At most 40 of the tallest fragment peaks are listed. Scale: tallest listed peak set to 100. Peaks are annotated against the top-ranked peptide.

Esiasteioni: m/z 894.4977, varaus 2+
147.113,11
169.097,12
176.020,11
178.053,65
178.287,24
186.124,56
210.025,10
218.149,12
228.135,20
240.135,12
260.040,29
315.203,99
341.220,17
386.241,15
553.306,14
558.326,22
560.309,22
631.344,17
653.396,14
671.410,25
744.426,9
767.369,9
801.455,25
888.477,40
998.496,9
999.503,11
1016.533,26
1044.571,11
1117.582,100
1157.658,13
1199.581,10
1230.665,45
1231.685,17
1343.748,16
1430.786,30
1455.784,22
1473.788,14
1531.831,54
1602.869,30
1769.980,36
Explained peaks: 147.11 = y1+ | 218.15 = y2+ | 315.20 = y3+ | 386.24 = y4+ | 560.31 = y6+ | 631.34 = y7+ | 744.43 = y8+ | 801.46 = y9+ | 888.48 = y10+ | 1016.53 = y11+ | 1117.58 = y12+ | 1230.67 = y13+ | 1343.75 = y14+ | 1430.79 = y15+ | 1531.83 = y16+ | 1602.87 = y17+ | 186.12 = b1+ | 558.33 = b5+ | 671.41 = b6+ | 1044.57 = b10+ | 1157.66 = b11+ | 1473.79 = b15+ | 999.50 = y11-NH3+ | 240.14 = b2-NH3+ | 653.40 = b6-H2O+ | 1455.78 = b15-H2O+ | 169.10 = int. AP
Potential peptides:
#1 (cam)-KATSLLTQSGLASSAPAK, probability 90%
Share of listed intensity explained: 74%; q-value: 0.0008; Taxon: Mus musculus; Order not shown by the fragments: none

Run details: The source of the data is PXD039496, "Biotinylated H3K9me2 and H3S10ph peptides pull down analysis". The origin of the sample is Mus musculus. Mouse spermatogonial stem cells were differentiated in vitro for 48 h by co-culture with testicular somatic cells, and lysates were used for pull-down with biotinylated histone H3 peptides. Unmodified H3, H3K9me2 and H3S10ph peptide baits (three replicates each) were compared to identify modification-specific binding proteins. Sample details: strain: EGFP-SSC cell line; material: spermatogonial stem cell lysate; treatment: H3S10ph peptide bait; time: 48 h differentiation co-culture; extract: biotin-streptavidin peptide pull-down, on-bead digest. Proteins were cut into peptides with trypsin. Which instrument? Orbitrap Fusion Lumos. Fragment peaks have been charge-reduced to 1+ wherever their charge could be determined.